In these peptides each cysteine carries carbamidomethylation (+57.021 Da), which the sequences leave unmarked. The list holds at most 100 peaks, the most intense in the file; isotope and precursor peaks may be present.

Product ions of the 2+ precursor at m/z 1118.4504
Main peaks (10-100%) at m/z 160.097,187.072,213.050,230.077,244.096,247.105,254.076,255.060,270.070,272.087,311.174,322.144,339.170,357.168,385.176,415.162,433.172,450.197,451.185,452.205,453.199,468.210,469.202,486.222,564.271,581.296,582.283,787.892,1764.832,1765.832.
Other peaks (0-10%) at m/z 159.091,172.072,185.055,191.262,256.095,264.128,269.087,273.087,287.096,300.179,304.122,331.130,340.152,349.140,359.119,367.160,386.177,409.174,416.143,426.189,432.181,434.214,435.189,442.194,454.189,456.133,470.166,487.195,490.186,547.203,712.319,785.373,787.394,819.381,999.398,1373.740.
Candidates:
#1 [+42.0106]-DNLTLWTSDQQDDDGGEGNN (possible, 40%)
Interpreted peaks: 247.105 y(2), 304.122 y(3), 433.172 y(4), 490.186 y(5), 547.203 y(6), 272.087 b(2), 385.176 b(3), 486.222 b(4), 785.373 b(6), 230.077 y(2)-NH3, 287.096 y(3)-NH3, 415.162 y(4)-H2O, 416.143 y(4)-NH3, 254.076 b(2)-H2O, 255.060 b(2)-NH3, 367.160 b(3)-H2O, 468.210 b(4)-H2O, 469.202 b(4)-NH3, 581.296 b(5)-H2O, 582.283 b(5)-NH3, 244.096 a(2), 172.072 int GN, 187.072 int GE, 359.119 int QDD, 159.091 immonium W, 386.177 b(3) 13C

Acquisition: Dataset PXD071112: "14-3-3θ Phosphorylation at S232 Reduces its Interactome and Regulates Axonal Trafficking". The biological source of the sample is Mus musculus. Experimental condition: material: cerebral cortex; genotype: Cre control; sex: male; time: 3 months of age; extract: anti-14-3-3θ immunoprecipitation. The proteins had been digested by trypsin. Acquisition: HCD on LTQ Orbitrap Velos.